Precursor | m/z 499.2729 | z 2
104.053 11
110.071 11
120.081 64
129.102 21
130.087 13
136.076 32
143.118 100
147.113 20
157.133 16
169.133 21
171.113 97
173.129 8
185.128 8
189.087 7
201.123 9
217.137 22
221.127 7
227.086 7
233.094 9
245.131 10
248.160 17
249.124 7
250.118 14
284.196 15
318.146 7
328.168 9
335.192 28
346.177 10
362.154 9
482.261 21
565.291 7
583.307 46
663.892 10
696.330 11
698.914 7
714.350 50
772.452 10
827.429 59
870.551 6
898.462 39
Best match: VALMTFSTK (confidence 0.99)
PTMs: none; Chemical formula: C45H76N10O13S; Monoisotopic mass: 996.5314 Da; Share of listed intensity explained: 83%; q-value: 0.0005; Neutral mass: 996.531 Da; Order not shown by the fragments: none
Peak identities:
ion	m/z
imm M	104.053
imm F	120.081
y(1)-H2O	129.102
y(1)-NH3	130.087
a(2)	143.118
y(1)	147.113
int AL-CO	157.133
b(2)	171.113
int AL	185.128
int ST	189.087
int LM-CO	217.137
int TF-CO	221.127
int MT	233.094
int LM	245.131
y(2)	248.160
int TF	249.124
b(3)	284.196
int LMT-H2O	328.168
y(3)	335.192
int LMT	346.177
y(4)	482.261
y(5)-H2O	565.291
y(5)	583.307
y(6)-H2O	696.330
y(6)	714.350
y(7)	827.429
y(8)	898.462

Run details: Proteins were digested with trypsin. Instrument and fragmentation method: Q Exactive HF, HCD.